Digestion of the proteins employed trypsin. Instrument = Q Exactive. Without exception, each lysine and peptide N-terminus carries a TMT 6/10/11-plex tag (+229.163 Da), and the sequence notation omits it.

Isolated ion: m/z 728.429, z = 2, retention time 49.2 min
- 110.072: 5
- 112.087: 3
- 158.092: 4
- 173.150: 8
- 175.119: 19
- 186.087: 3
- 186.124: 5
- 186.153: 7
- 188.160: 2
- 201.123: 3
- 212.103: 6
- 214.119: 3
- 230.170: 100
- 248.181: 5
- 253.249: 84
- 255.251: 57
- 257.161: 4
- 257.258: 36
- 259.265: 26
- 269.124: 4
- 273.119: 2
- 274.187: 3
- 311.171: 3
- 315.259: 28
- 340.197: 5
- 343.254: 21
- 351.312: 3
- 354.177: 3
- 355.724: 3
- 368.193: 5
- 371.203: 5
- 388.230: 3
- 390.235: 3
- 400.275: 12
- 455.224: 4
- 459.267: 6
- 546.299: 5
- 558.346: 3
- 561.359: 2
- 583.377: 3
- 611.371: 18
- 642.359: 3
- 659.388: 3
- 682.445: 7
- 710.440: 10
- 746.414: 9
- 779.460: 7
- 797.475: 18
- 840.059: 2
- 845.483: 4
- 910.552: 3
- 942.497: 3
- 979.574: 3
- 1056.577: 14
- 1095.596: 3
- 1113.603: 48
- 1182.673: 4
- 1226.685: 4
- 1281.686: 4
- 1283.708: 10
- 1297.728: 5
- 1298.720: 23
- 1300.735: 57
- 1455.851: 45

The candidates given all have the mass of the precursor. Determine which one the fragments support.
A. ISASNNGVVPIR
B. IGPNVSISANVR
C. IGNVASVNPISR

Candidate B, IGPNVSISANVR. The b and y ions that match come to 3 for A, 17 for B and 5 for C.

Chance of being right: 99%
Peak assignments:
tag ion	230.170
y11	1113.603
p	1455.851
a1	315.259
b1	343.254
y1	175.119
b4	611.371
b6	797.475
y10	1056.577
b2	400.275
b5	710.440
y7	746.414
b6-H2O	779.460
a5	682.445
y4	459.267
y5	546.299
int(GPNV)	368.193
y3-NH3	371.203
y1-NH3	158.092
int(GPN)	269.124
y2-NH3	257.161
y8	845.483
b10	1182.673
a4	583.377
y3	388.230
b7	910.552
y11-H2O	1095.596
y6	659.388
b8-H2O	979.574
y2	274.187
int(PNV)	311.171
y6-NH3	642.359
immonium R-NH3	112.087
y9-NH3	942.497
int(SAN)	273.119